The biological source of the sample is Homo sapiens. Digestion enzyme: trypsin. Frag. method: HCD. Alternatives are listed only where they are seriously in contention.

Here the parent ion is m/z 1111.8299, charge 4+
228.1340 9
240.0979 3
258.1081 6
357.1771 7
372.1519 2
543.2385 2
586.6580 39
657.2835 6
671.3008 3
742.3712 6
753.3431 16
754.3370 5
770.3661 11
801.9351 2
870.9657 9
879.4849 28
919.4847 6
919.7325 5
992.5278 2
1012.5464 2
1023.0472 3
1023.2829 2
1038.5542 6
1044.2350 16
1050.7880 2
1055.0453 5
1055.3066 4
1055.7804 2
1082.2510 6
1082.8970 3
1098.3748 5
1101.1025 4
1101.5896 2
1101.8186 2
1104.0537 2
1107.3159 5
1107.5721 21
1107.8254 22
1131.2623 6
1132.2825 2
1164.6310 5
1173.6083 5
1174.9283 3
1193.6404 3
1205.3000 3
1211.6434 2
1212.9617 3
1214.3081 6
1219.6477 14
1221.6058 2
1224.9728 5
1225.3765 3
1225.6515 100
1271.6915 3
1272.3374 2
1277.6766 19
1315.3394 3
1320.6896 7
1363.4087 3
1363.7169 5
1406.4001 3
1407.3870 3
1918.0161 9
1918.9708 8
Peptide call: LNEQEGVPSVFNPPPSRPLQVNTADHRIYSYVVSRPQPR
Match confidence: 90%
Monoisotopic mass: 4443.2836 Da; Precursor mass error: +1.5 ppm; Intensity explained: 70%; Protein: FAS-associated factor 2 (FAF2, Q96CS3); Position in protein: 51-89; Species: Homo sapiens; Order not fixed by the main ion series: L1-N2, P8-V10, P13-L19, Q20-N22, T23-D25, H26-R39
Peak assignments:
228.1340 9 b2
240.0979 3 EQ-H2O internal
258.1081 6 EQ internal
357.1771 7 b3
372.1519 2 NEQ internal
543.2385 2 ?
586.6580 39 y14+++
657.2835 6 ?
671.3008 3 b6
742.3712 6 a7
753.3431 16 b7-NH3
754.3370 5 ?
770.3661 11 b7
801.9351 2 y13-H2O++
870.9657 9 y14-NH3++
879.4849 28 y14++
919.4847 6 ?
919.7325 5 ?
992.5278 2 ?
1012.5464 2 ?
1023.0472 3 y17++
1023.2829 2 ?
1038.5542 6 ?
1044.2350 16 y27+++
1050.7880 2 ?
1055.0453 5 y37++++
1055.3066 4 ?
1055.7804 2 ?
1082.2510 6 y28+++
1082.8970 3 ?
1098.3748 5 ?
1101.1025 4 ?
1101.5896 2 ?
1101.8186 2 ?
1104.0537 2 ?
1107.3159 5 parent-H2O++++
1107.5721 21 parent-NH3++++
1107.8254 22 parent-NH3++++ 13C
1131.2623 6 y29+++
1132.2825 2 ?
1164.6310 5 ?
1173.6083 5 ?
1174.9283 3 ?
1193.6404 3 y20++
1205.3000 3 ?
1211.6434 2 ?
1212.9617 3 ?
1214.3081 6 ?
1219.6477 14 ?
1221.6058 2 ?
1224.9728 5 ?
1225.3765 3 ?
1225.6515 100 y32+++
1271.6915 3 ?
1272.3374 2 ?
1277.6766 19 y34+++
1315.3394 3 ?
1320.6896 7 y35+++
1363.4087 3 ?
1363.7169 5 ?
1406.4001 3 y37+++
1407.3870 3 ?
1918.0161 9 ?
1918.9708 8 ?